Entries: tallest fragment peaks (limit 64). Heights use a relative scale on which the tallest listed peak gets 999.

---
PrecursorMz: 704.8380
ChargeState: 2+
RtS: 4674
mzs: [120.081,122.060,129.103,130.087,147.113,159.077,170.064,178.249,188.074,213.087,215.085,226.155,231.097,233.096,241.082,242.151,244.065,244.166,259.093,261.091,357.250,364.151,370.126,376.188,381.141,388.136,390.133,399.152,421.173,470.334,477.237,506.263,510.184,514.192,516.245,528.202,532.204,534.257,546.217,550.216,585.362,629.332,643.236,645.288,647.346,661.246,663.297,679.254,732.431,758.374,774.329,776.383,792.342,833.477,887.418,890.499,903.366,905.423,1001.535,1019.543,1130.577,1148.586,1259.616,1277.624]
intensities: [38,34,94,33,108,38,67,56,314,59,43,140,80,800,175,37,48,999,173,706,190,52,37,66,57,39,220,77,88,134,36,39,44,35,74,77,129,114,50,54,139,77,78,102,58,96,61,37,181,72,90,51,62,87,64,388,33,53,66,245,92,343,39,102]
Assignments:
ion	m/z
y1 +K	147.113
y2 +P	244.166
y3 +L	357.250
y4 +L	470.334
y5 +D	585.362
y6 +F	732.431
y7 +T	833.477
y8 +G	890.499
y9 +E	1019.543
y10 +E	1148.586
y11 +E	1277.624
b2 +ME	261.091
b3 +E	390.133
y1-H2O	129.103
y1-NH3	130.087
y2-H2O	226.155
y9-H2O	1001.535
y10-H2O	1130.577
y11-H2O	1259.616
a2	233.096
GT internal	159.077
EE-CO internal	231.097
EE-H2O internal	241.082
EE internal	259.093
TFD internal	364.151
EEE-H2O internal	370.126
FDL internal	376.188
EEE internal	388.136
GTFD internal	421.173
TFDL internal	477.237
imm F	120.081
Top hit: MEEEGTFDLLPK
How sure: secure
Modifications: none
Elemental formula: C62H97N13O22S
Calculated monoisotopic mass: 1407.6592 Da
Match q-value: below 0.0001
Species: Moorella thermoacetica

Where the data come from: Source organism: Moorella thermoacetica ATCC 39073. Proteolysis was carried out with trypsin. Acquisition details: instrument Orbitrap Fusion Lumos, fragmentation HCD.